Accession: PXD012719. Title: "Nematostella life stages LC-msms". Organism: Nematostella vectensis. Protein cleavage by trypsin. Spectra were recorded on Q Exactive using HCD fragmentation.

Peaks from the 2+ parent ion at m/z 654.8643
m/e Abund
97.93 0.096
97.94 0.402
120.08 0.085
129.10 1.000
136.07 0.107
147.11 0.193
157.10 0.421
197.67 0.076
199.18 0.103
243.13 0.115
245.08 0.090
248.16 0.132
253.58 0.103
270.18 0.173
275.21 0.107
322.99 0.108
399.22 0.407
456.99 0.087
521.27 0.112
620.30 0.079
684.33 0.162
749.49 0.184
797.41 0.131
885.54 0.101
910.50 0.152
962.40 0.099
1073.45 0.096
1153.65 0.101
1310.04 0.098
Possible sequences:
1. (+43.01)-IIELLYSWTK	fairly high, 90%
Formula: C63H97N13O17
Monoisotopic mass: 1307.7125 Da
Precursor error: +1.2 ppm
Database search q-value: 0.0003
Taxon: Nematostella vectensis
Peak identities:
- 129.10: a(1)
- 136.07: immonium Y
- 147.11: y(1)
- 157.10: b(1)
- 243.13: IE internal
- 248.16: y(2)
- 270.18: b(2)
- 399.22: b(3)
- 521.27: y(4)
- 684.33: y(5)
- 797.41: y(6)
- 910.50: y(7)